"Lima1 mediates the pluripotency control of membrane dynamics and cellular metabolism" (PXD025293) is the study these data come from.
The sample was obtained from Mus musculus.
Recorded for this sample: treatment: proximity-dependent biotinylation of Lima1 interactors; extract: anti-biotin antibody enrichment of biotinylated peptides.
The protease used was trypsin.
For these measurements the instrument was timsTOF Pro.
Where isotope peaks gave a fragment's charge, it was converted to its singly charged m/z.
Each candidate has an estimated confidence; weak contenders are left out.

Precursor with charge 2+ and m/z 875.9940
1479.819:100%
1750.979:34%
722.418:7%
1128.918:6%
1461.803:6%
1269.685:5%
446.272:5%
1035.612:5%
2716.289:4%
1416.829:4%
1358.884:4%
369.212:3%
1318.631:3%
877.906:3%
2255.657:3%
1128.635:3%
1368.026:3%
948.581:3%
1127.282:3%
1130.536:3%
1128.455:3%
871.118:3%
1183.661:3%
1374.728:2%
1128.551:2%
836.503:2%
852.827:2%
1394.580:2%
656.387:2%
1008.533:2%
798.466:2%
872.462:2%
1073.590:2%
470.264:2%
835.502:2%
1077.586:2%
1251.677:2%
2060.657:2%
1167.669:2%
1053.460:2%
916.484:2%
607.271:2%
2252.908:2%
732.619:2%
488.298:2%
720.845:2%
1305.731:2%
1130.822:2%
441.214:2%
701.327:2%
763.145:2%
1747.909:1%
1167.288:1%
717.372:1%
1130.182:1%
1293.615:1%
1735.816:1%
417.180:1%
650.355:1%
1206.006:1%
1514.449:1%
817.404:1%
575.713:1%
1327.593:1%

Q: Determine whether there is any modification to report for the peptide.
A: Yes, modified as follows: oxidation on M7.

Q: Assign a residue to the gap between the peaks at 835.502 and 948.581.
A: The spacing comes out at 113.079. That corresponds to leucine or isoleucine (L/I), residue mass 113.084.

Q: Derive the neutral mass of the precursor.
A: 1749.973 Da, where the mass equals 2 times (m/z − 1.00728).

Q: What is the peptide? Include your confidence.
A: TGIPISM[Oxidation]SLLYLTVAR
How sure: almost certain

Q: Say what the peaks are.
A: [(369.21, "b4"), (446.27, "y4"), (722.42, "y6"), (835.50, "y7"), (916.48, "b9"), (948.58, "y8"), (1035.61, "y9"), (1251.68, "y11-18"), (1269.69, "y11"), (1461.80, "y13-18"), (1479.82, "y13"), (1750.98, "precursor")]

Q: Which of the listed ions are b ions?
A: b4 and b9.